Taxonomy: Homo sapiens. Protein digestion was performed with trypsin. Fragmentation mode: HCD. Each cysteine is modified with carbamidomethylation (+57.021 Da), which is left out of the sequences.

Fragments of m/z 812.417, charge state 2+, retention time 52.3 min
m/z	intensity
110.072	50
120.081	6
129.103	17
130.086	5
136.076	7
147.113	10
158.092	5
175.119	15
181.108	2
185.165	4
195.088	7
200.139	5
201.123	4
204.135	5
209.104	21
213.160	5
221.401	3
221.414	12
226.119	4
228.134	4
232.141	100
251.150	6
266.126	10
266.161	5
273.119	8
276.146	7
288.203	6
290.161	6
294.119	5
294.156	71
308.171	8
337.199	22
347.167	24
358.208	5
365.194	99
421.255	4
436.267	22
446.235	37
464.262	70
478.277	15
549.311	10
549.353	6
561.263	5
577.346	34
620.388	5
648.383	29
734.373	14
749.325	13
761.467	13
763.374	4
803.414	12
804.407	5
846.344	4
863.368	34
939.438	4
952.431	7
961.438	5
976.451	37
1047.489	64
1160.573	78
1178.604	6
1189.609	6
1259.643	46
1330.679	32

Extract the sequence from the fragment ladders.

The neutral mass is 1622.819 Da for the 2+ precursor at m/z 812.417.

y ions in order from the C-terminus, measured from water plus a proton (19.018):
y1 175.119: +156.101 = R
y2 232.141: +57.022 = G
y3 347.167: +115.026 = tentatively D
y4 446.235: +99.068 = V
y5 561.263: +115.028 = D
y7 749.325: +188.062 = a mass that would fit G + M, or S + T
y8 863.368: +114.043 = N
y9 976.451: +113.083 = L/I
y10 1047.489: +71.038 = A
y11 1160.573: +113.084 = L/I
y12 1259.643: +99.070 = V
y13 1330.679: +71.036 = A
Taking the last y ion from MH+ leaves 293.15 = a mass that would fit H + R

With a proton (1.007) as the starting point, the b ladder from the N-terminus reads:
b 294.156: +293.149 = a mass that would fit H + R
b 365.194: +71.038 = A
b 464.262: +99.068 = V
b 577.346: +113.084 = L/I
b 648.383: +71.037 = A
b 761.467: +113.084 = L/I
b 1178.604: +417.137 = an unassigned stretch

That gives <gap 293.149>AVLALN<gap 188.062>DV<gap 115.026>GR; these steps do not settle the rest. Leu and Ile weigh the same, so both are written L.

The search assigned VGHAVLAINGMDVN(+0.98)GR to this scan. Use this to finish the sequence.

The gap of 293.149 is VGH, calculated 293.149.
The gap of 188.062 is GM, calculated 188.062.
The gap of 115.026 is N(+0.98), calculated 115.027.
Whole peptide: calculated 1622.820 Da, measured 1622.819.

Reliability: very strong, 99%
Peak annotations: [(110.072, "imm. H"), (129.103, "a2"), (158.092, "y1-NH3"), (175.119, "y1"), (181.108, "int. HA-CO"), (185.165, "int. VL-CO"), (195.088, "int. GH"), (200.139, "int. IN-CO"), (209.104, "int. HA"), (213.160, "int. VL"), (228.134, "int. IN"), (232.141, "y2"), (266.126, "int. GHA"), (266.161, "a3"), (276.146, "b3-H2O"), (294.156, "b3"), (308.171, "int. HAV"), (337.199, "a4"), (347.167, "y3"), (365.194, "b4"), (421.255, "int. HAVL"), (436.267, "a5"), (446.235, "y4"), (464.262, "b5"), (549.353, "a6"), (561.263, "y5"), (577.346, "b6"), (620.388, "a7"), (648.383, "b7"), (734.373, "y14(2+)"), (749.325, "y7"), (761.467, "b8"), (803.414, "prec-H2O(2+)"), (846.344, "y8-NH3"), (863.368, "y8"), (976.451, "y9"), (1047.489, "y10"), (1160.573, "y11"), (1178.604, "b12"), (1259.643, "y12"), (1330.679, "y13")]